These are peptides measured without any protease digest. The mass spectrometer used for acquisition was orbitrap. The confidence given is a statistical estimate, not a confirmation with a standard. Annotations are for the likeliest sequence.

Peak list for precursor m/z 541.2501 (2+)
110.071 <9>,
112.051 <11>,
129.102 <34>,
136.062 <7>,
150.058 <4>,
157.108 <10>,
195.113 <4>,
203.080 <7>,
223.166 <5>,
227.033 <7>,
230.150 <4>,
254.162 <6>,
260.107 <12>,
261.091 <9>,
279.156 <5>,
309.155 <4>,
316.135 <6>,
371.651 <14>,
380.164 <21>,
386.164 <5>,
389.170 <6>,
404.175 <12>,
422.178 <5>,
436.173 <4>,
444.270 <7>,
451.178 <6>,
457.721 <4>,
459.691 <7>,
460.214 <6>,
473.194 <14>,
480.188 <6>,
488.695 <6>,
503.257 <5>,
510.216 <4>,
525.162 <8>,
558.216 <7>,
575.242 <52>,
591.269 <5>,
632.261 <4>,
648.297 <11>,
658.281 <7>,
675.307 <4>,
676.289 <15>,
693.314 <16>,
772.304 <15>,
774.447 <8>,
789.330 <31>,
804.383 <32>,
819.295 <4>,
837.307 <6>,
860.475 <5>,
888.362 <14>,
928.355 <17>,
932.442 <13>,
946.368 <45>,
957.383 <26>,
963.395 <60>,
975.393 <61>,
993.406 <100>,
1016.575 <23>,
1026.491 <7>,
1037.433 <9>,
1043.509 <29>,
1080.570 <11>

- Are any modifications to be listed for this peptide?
  No, nothing to report.

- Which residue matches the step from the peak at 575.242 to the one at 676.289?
  Measured gap 101.047 versus residue mass 101.048: a match to threonine (T).

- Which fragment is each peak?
  150.06: y1; 460.21: b4; 575.24: b5; 676.29: b6; 804.38: b7; 932.44: b8; 260.11: y2-H2O; 261.09: y2-NH3; 558.22: b5-NH3; 658.28: b6-H2O; 457.72: b8-H2O++; 648.30: a6

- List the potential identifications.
  #1 RSSEDTKQM (0.99)